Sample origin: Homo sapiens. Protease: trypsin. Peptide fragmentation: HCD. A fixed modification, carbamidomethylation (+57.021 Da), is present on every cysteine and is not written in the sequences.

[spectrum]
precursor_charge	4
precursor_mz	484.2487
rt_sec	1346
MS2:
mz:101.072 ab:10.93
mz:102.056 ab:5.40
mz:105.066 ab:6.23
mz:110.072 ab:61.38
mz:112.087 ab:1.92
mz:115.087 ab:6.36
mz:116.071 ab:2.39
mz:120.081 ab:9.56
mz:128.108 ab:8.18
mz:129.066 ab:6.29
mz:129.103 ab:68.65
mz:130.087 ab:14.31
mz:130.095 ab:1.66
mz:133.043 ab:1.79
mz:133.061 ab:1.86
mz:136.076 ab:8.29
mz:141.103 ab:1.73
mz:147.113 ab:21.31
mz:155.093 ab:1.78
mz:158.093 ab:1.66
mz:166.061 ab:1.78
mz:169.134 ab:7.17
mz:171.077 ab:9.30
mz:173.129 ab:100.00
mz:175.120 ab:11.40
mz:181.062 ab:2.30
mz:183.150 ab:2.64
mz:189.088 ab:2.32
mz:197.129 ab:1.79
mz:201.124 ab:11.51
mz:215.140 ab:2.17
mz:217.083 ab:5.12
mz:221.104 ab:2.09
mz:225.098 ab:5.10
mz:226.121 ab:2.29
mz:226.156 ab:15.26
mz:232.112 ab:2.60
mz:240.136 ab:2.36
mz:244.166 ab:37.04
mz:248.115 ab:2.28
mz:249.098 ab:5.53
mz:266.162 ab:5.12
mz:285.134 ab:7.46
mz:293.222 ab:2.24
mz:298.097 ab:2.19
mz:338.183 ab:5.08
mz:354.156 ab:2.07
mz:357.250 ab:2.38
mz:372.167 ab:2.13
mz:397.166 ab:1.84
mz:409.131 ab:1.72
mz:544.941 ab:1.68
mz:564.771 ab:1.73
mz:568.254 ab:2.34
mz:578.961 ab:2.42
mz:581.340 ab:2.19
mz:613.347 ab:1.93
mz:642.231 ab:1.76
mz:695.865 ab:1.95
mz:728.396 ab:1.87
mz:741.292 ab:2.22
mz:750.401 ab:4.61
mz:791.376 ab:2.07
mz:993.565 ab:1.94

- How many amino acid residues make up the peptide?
  16 residues in total.

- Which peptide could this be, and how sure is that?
  #1 SLTDQHCVHKFHSLPK (prob. 0.99)

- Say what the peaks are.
  * 173.129 = a2
* 129.103 = y1-H2O
* 110.072 = imm. H
* 244.166 = y2
* 147.113 = y1
* 226.156 = y2-H2O
* 130.087 = y1-NH3
* 201.124 = b2
* 101.072 = imm. Q
* 120.081 = imm. F
* 285.134 = int. FH
* 266.162 = int. HK
* 217.083 = int. TD
* 225.098 = int. HS
* 338.183 = int. HSL
* 357.250 = y3
* 189.088 = int. TD-CO
* 581.340 = y5
* 298.097 = int. HC
* 215.140 = int. LT
* 372.167 = int. FHS
* 354.156 = int. FHS-H2O
* 993.565 = y8
* 397.166 = int. HCV
* 133.043 = imm. C(cam)
* 197.129 = int. LT-H2O
* 544.941 = y13^3

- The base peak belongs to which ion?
  m/z 173.129, ion a2, the first 2 residues (SL), charge 1+, minus CO.

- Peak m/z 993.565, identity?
  The peak at m/z 993.565 is assigned to y8, which represents the last 8 residues (HKFHSLPK), charge 1+.

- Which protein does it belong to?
  Nonsense-mediated mRNA decay factor SMG8 (SMG8, Q8ND04), residues 570 to 585.

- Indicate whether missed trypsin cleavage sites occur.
  1 missed: after K10.